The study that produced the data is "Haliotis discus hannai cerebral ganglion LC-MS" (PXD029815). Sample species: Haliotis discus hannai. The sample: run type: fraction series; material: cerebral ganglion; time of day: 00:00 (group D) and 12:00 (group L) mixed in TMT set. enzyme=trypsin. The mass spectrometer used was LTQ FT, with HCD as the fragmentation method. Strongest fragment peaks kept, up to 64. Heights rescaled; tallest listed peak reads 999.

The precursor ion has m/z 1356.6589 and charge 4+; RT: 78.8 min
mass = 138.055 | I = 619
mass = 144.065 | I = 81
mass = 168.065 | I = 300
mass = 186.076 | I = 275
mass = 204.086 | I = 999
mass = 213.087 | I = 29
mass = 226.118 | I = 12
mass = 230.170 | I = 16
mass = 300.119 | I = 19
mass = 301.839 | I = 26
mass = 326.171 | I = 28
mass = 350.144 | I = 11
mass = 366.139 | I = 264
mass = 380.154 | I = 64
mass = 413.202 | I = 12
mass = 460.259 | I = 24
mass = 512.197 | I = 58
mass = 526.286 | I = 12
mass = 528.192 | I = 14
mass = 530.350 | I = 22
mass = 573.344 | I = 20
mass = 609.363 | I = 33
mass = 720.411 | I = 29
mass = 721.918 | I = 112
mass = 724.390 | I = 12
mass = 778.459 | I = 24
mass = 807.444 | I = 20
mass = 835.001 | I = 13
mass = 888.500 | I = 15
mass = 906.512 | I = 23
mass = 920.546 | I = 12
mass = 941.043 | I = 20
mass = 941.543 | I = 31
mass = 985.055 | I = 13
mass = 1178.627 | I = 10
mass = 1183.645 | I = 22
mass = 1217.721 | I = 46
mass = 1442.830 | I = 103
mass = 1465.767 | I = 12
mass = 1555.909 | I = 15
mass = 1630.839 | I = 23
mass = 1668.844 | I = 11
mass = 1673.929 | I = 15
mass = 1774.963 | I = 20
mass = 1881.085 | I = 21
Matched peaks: no ion series assigned
Leading candidate: not identified
Measured neutral mass: 5422.606 Da